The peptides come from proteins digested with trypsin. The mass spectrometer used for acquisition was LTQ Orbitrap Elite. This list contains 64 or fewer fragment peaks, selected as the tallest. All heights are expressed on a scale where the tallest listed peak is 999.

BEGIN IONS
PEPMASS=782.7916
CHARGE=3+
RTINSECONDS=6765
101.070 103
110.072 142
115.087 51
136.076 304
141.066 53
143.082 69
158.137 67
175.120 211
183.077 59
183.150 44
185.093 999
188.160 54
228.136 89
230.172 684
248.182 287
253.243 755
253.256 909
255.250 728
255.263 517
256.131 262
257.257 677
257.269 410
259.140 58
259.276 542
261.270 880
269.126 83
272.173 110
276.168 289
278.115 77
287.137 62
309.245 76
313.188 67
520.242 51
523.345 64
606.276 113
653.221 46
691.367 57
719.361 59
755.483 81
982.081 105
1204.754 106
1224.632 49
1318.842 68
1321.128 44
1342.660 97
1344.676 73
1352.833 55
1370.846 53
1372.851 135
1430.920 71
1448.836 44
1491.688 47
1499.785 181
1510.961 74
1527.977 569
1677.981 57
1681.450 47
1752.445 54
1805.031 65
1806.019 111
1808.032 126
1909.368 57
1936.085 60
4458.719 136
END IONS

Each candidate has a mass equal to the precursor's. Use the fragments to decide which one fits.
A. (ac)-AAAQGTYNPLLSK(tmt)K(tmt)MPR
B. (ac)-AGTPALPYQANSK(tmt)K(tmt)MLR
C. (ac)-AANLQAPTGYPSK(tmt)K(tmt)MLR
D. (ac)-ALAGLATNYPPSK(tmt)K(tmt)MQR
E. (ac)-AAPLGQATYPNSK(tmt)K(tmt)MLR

Final answer: A, (ac)-AAAQGTYNPLLSK(tmt)K(tmt)MPR.

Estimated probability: 0.99
Interpreted peaks: 175.120 -> y1, 272.173 -> y2, 1204.754 -> y6, 1430.920 -> y8, 1527.977 -> y9, 982.081 -> y13^2+, 185.093 -> b2, 256.131 -> b3, 1510.961 -> y9-NH3, 755.483 -> y9-H2O^2+, 228.136 -> a3, 269.126 -> internal QGT-H2O, 287.137 -> internal QGT, 101.070 -> Imm-Q, 136.076 -> Imm-Y, 230.172 -> cleaved tag